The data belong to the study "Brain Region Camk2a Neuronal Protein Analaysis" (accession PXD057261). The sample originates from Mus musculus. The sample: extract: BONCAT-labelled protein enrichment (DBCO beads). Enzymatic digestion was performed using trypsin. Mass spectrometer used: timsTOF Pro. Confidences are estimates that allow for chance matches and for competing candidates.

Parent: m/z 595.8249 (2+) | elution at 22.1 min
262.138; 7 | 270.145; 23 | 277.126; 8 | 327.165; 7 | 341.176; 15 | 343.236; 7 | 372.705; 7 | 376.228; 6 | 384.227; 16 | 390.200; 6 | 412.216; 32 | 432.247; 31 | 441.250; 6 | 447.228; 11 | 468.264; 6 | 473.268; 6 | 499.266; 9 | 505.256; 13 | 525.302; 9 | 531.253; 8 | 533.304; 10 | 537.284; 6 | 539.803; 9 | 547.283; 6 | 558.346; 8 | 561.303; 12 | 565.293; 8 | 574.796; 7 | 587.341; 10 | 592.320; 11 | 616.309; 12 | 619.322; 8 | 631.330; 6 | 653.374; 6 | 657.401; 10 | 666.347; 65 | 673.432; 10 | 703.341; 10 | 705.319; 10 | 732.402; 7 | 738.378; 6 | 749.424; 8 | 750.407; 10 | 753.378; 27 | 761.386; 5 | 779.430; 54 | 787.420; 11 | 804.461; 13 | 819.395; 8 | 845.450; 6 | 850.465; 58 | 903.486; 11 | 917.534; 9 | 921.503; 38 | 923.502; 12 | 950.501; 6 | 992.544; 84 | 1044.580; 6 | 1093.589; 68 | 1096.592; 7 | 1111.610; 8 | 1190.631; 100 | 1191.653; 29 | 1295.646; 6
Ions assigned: y2 = 262.138; y4 = 432.247; y6 = 666.347; y7 = 779.430; y8 = 850.465; y9 = 921.503; y10 = 992.544; y11 = 1093.589; b3 = 270.145; b5 = 412.216; b6 = 525.302; y9-H2O = 903.486; a5 = 384.227
First choice: PTAAALAYGLDK (confidence 50%) or PTAAAIAYGLDK (confidence 50%)
The sequence fits with Ile and with Leu.